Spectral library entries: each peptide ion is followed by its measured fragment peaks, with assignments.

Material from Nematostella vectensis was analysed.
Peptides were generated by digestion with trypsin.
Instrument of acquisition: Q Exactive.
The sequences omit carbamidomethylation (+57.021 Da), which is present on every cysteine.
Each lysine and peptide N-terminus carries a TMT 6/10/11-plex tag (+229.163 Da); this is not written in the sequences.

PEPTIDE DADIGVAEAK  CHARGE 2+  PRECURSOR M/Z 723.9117
    100.0997 ; intensité 2
    101.0704 ; intensité 1
    110.0711 ; intensité 5
    120.0801 ; intensité 1
    136.0751 ; intensité 6
    140.0461 ; intensité 1
    158.1351 ; intensité 4
    173.1482 ; intensité 2
    175.1181 ; intensité 3
    175.1553 ; intensité 3
    176.1588 ; intensité 7
    186.1516 ; intensité 1
    188.1586 ; intensité 7
    201.0853 ; intensité 1 [AE internal]
    229.1651 ; intensité 2
    230.1690 ; intensité 65 [whole tag]
    247.1951 ; intensité 1
    248.1792 ; intensité 8
    251.1010 ; intensité 5
    253.0915 ; intensité 1
    273.2110 ; intensité 7
    279.0960 ; intensité 3
    286.1381 ; intensité 1 [DIG internal]
    288.2008 ; intensité 1
    290.1808 ; intensité 1
    313.2425 ; intensité 1
    338.7001 ; intensité 2
    344.1914 ; intensité 1
    345.1951 ; intensité 37 [b1]
    359.2468 ; intensité 1 [y1-NH3]
    376.2736 ; intensité 34 [y1]
    388.2373 ; intensité 7 [a2]
    394.1227 ; intensité 5
    416.2320 ; intensité 12 [b2]
    433.2593 ; intensité 3
    434.2419 ; intensité 3
    447.3105 ; intensité 36 [y2]
    456.2431 ; intensité 1
    459.2741 ; intensité 5
    490.2632 ; intensité 2
    513.2461 ; intensité 1 [b3-H2O]
    531.2587 ; intensité 100 [b3]
    539.3364 ; intensité 4
    558.3419 ; intensité 2 [y3-H2O]
    576.3521 ; intensité 14 [y3]
    616.3480 ; intensité 4 [a4]
    644.3417 ; intensité 18 [b4]
    647.3895 ; intensité 33 [y4]
    657.3726 ; intensité 1
    676.3932 ; intensité 5
    700.9072 ; intensité 2
    701.3624 ; intensité 30 [b5]
    714.9059 ; intensité 11 [p-H2O 2+]
    746.4557 ; intensité 8 [y5]
    757.4045 ; intensité 2
    759.4337 ; intensité 3
    772.4365 ; intensité 11 [a6]
    785.4682 ; intensité 2 [y6-H2O]
    791.4216 ; intensité 3
    800.4304 ; intensité 27 [b6]
    803.4774 ; intensité 35 [y6]
    831.6021 ; intensité 2
    843.4682 ; intensité 1 [a7]
    853.4542 ; intensité 1 [b7-H2O]
    871.4678 ; intensité 17 [b7]
    874.4639 ; intensité 1
    890.4868 ; intensité 1
    916.5609 ; intensité 35 [y7]
    945.4977 ; intensité 2
    972.5093 ; intensité 3 [a8]
    1000.5089 ; intensité 20 [b8]
    1014.5608 ; intensité 1 [y8-NH3]
    1031.5873 ; intensité 8 [y8]
    1071.5459 ; intensité 8 [b9]
    1089.5553 ; intensité 3
    1102.6246 ; intensité 15 [y9]
    1132.5597 ; intensité 2
    1217.6525 ; intensité 11
    1271.6666 ; intensité 6
    1288.6869 ; intensité 12
    1289.6855 ; intensité 55
Confidence: 99%

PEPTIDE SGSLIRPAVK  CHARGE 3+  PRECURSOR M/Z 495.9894
    100.1032 ; intensité 2
    100.1119 ; intensité 3
    102.0550 ; intensité 2
    110.0712 ; intensité 30
    112.0868 ; intensité 13 [immonium R-NH3]
    113.0709 ; intensité 2
    115.0864 ; intensité 9
    119.0571 ; intensité 3
    120.0806 ; intensité 4
    125.1070 ; intensité 8
    132.0602 ; intensité 35
    132.0690 ; intensité 2
    134.0645 ; intensité 11
    136.0753 ; intensité 12
    141.1016 ; intensité 4
    156.0765 ; intensité 2
    157.1079 ; intensité 3
    158.1354 ; intensité 4
    169.0965 ; intensité 6
    175.1188 ; intensité 18
    176.1589 ; intensité 8
    183.1485 ; intensité 2
    188.1589 ; intensité 9
    201.1353 ; intensité 3
    208.1886 ; intensité 3
    218.1492 ; intensité 2
    230.1693 ; intensité 63 [whole tag]
    236.0831 ; intensité 4
    238.0874 ; intensité 5
    247.1955 ; intensité 6
    253.1646 ; intensité 6
    254.0932 ; intensité 3
    256.0979 ; intensité 4
    269.1042 ; intensité 2
    271.1089 ; intensité 7
    279.0886 ; intensité 9
    281.0928 ; intensité 27
    287.1902 ; intensité 3
    289.2062 ; intensité 2 [a1]
    298.6878 ; intensité 3
    301.2431 ; intensité 2
    314.1137 ; intensité 8
    317.2011 ; intensité 5 [b1]
    343.2526 ; intensité 5
    360.2799 ; intensité 3
    376.2744 ; intensité 34 [y1]
    390.1984 ; intensité 2
    400.2699 ; intensité 4 [y5 2+]
    402.2529 ; intensité 4
    432.2455 ; intensité 3
    461.2544 ; intensité 12 [b3]
    471.3116 ; intensité 23
    475.3424 ; intensité 14 [y2]
    477.3217 ; intensité 7
    478.2905 ; intensité 14
    482.8228 ; intensité 6
    485.3062 ; intensité 2
    489.3595 ; intensité 6
    501.3217 ; intensité 11
    503.2823 ; intensité 3
    542.3842 ; intensité 3
    546.3451 ; intensité 6 [a4]
    546.3774 ; intensité 6 [y3]
    560.3935 ; intensité 4
    570.3786 ; intensité 13
    574.3377 ; intensité 32 [b4]
    614.3793 ; intensité 3
    643.4315 ; intensité 48 [y4]
    644.2709 ; intensité 2
    664.4185 ; intensité 36
    683.4630 ; intensité 3
    687.4223 ; intensité 9 [b5]
    704.4485 ; intensité 6
    731.3074 ; intensité 5
    745.4635 ; intensité 2
    762.4666 ; intensité 5
    782.5042 ; intensité 8 [y5-NH3]
    801.3372 ; intensité 3
    806.5063 ; intensité 2
    815.5270 ; intensité 7 [a6]
    816.4837 ; intensité 2
    826.4951 ; intensité 7 [b6-NH3]
    832.5522 ; intensité 3
    833.5054 ; intensité 8
    834.4960 ; intensité 30
    843.5216 ; intensité 21 [b6]
    1082.6793 ; intensité 4 [a9]
    1099.6561 ; intensité 3
    1110.6796 ; intensité 2 [b9]
    1128.6893 ; intensité 9
    1169.6957 ; intensité 9
    1169.7505 ; intensité 4 [y9]
    1171.6914 ; intensité 15
    1256.7820 ; intensité 10
    1310.7983 ; intensité 9
    1328.5582 ; intensité 5
    1328.8204 ; intensité 100
    1356.8177 ; intensité 2
    1455.9325 ; intensité 2
    1468.9421 ; intensité 3
Confidence: 99%

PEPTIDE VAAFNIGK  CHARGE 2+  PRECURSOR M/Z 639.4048
    100.1029 ; intensité 3
    101.0707 ; intensité 2
    101.1152 ; intensité 2
    102.0549 ; intensité 2
    104.0525 ; intensité 2
    110.0710 ; intensité 28
    116.1250 ; intensité 2
    119.0858 ; intensité 1
    120.0804 ; intensité 8 [immonium F]
    135.7197 ; intensité 1
    136.0751 ; intensité 10
    155.0808 ; intensité 3
    157.1072 ; intensité 2
    158.1353 ; intensité 4
    159.0912 ; intensité 2
    169.0964 ; intensité 3
    175.1180 ; intensité 12
    175.1556 ; intensité 2
    176.1587 ; intensité 15
    183.1488 ; intensité 2
    188.1587 ; intensité 11
    219.1466 ; intensité 2
    229.1656 ; intensité 3
    230.1691 ; intensité 100 [whole tag]
    234.1688 ; intensité 2
    235.1180 ; intensité 1
    248.1796 ; intensité 17
    253.0930 ; intensité 2
    272.1707 ; intensité 6
    273.2101 ; intensité 2
    287.1902 ; intensité 2
    299.1901 ; intensité 2
    301.2418 ; intensité 22 [a1]
    313.2436 ; intensité 2
    315.2573 ; intensité 10
    328.2554 ; intensité 2
    329.2370 ; intensité 24 [b1]
    343.2528 ; intensité 8
    346.2278 ; intensité 2
    372.2790 ; intensité 2 [a2]
    374.2238 ; intensité 2
    376.2738 ; intensité 23 [y1]
    391.2396 ; intensité 2
    400.2736 ; intensité 17 [b2]
    404.1923 ; intensité 3 [AAFN internal]
    428.3069 ; intensité 3
    433.2953 ; intensité 23 [y2]
    443.3170 ; intensité 2 [a3]
    445.2632 ; intensité 2
    471.3098 ; intensité 15 [b3]
    473.2938 ; intensité 2
    473.3304 ; intensité 3
    490.3192 ; intensité 2
    500.3375 ; intensité 2
    509.8394 ; intensité 2
    516.3161 ; intensité 2
    525.6201 ; intensité 2
    532.3071 ; intensité 2
    546.3793 ; intensité 8 [y3]
    575.3749 ; intensité 2
    589.3562 ; intensité 2
    606.3524 ; intensité 2
    611.3390 ; intensité 2
    616.8964 ; intensité 2
    618.3329 ; intensité 3
    618.3821 ; intensité 7 [b4]
    653.3758 ; intensité 2
    660.4186 ; intensité 11 [y4]
    671.3015 ; intensité 2
    671.4001 ; intensité 2
    676.3909 ; intensité 2
    714.4611 ; intensité 2
    717.4324 ; intensité 2
    724.4197 ; intensité 2
    732.4213 ; intensité 14 [b5]
    740.3705 ; intensité 2
    767.4726 ; intensité 2
    778.4377 ; intensité 2
    807.4908 ; intensité 7 [y5]
    809.4721 ; intensité 2
    811.4773 ; intensité 3
    817.5155 ; intensité 3
    845.5032 ; intensité 7 [b6]
    874.4672 ; intensité 2
    878.5272 ; intensité 8 [y6]
    902.5333 ; intensité 5 [b7]
    908.5278 ; intensité 2
    920.5449 ; intensité 3
    934.5598 ; intensité 4
    949.5609 ; intensité 16 [y7]
    956.0155 ; intensité 2
    1048.6381 ; intensité 6
    1102.6366 ; intensité 4
    1119.6810 ; intensité 17
    1218.6775 ; intensité 2
    1259.7629 ; intensité 4
    1263.1715 ; intensité 2
Confidence: 99%

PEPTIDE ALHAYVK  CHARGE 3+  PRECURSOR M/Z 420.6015
    110.0713 ; intensité 100 [immonium H]
    136.0754 ; intensité 25 [immonium Y]
    176.1592 ; intensité 2
    181.1077 ; intensité 1 [HA-CO internal]
    188.1593 ; intensité 1
    207.1123 ; intensité 9 [AY-CO internal]
    209.1028 ; intensité 2 [HA internal]
    219.1464 ; intensité 2
    230.1696 ; intensité 15 [whole tag]
    235.1071 ; intensité 3 [AY internal]
    235.1436 ; intensité 4
    247.1960 ; intensité 1
    272.1710 ; intensité 2
    273.2115 ; intensité 3 [a1]
    275.6767 ; intensité 3
    301.2063 ; intensité 23 [b1]
    318.2142 ; intensité 2
    359.2489 ; intensité 1 [y1-NH3]
    375.2715 ; intensité 1
    376.2747 ; intensité 37 [y1]
    386.2956 ; intensité 9 [a2]
    413.2859 ; intensité 3
    414.2903 ; intensité 72 [b2]
    474.3401 ; intensité 1
    475.3429 ; intensité 36 [y2]
    507.3593 ; intensité 3
    523.3540 ; intensité 36 [a3]
    551.3487 ; intensité 72 [b3]
    594.3910 ; intensité 4 [a4]
    622.3856 ; intensité 23 [b4]
    638.4059 ; intensité 23 [y3]
    682.4101 ; intensité 1
    709.4424 ; intensité 10 [y4]
    757.4543 ; intensité 4 [a5]
    785.4474 ; intensité 3 [b5]
    846.5008 ; intensité 1 [y5]
    987.6019 ; intensité 1
    1101.6909 ; intensité 15
Confidence: 99%